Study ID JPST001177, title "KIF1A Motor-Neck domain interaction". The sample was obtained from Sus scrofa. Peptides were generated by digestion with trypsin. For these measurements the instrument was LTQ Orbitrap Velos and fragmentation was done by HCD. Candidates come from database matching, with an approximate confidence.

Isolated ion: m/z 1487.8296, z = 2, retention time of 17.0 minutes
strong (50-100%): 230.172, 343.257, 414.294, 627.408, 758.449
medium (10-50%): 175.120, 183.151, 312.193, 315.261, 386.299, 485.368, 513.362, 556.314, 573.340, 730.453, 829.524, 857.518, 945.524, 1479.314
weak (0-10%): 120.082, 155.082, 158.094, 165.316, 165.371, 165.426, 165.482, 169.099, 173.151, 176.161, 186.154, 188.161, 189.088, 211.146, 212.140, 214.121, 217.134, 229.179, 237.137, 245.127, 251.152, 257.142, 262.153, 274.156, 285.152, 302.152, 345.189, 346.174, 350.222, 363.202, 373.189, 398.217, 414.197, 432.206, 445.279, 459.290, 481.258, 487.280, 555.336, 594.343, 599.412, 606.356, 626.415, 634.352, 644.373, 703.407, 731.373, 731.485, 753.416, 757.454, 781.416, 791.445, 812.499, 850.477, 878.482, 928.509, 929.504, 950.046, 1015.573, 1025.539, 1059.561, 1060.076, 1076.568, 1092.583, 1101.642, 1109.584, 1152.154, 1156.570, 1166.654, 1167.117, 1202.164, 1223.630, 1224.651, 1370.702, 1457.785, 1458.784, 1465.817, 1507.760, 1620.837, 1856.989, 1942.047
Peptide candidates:
* (tmt)-LAVNMVPFPRLHFFMPGFAPLTSR (0.99)
Monoisotopic mass: 2973.6077 Da
Mass error: +12.4 ppm
Bonds covered: 19 of 23
Labelled peaks:
mz,ion
120.082,imm. F
155.082,internal-PG
158.094,y1-NH3
169.099,internal-AP
175.120,y1
183.151,internal-PL-CO
189.088,internal-TS
211.146,internal-PL
214.121,internal-VN
230.172,cleaved tag
245.127,y2-NH3
251.152,internal-LH
262.153,y2
302.152,internal-PGF
312.193,internal-PLT
315.261,a1
343.257,b1
345.189,y3-H2O
346.174,y3-NH3
363.202,y3
373.189,internal-PGFA
386.299,a2
414.294,b2
432.206,internal-HFF
485.368,a3
513.362,b3
555.336,y5-H2O
556.314,y5-NH3
573.340,y5
599.412,a4
627.408,b4
644.373,y6
730.453,a5
758.449,b5
791.445,y7
829.524,a6
857.518,b6
928.509,y16-H2O²⁺
945.524,y9
950.046,b14²⁺
1015.573,b15²⁺
1059.561,y18²⁺
1076.568,y10
1101.642,b8
1223.630,y11
1370.702,y12
1479.314,p-NH3²⁺
1507.760,y13
1620.837,y14
1856.989,y16-NH3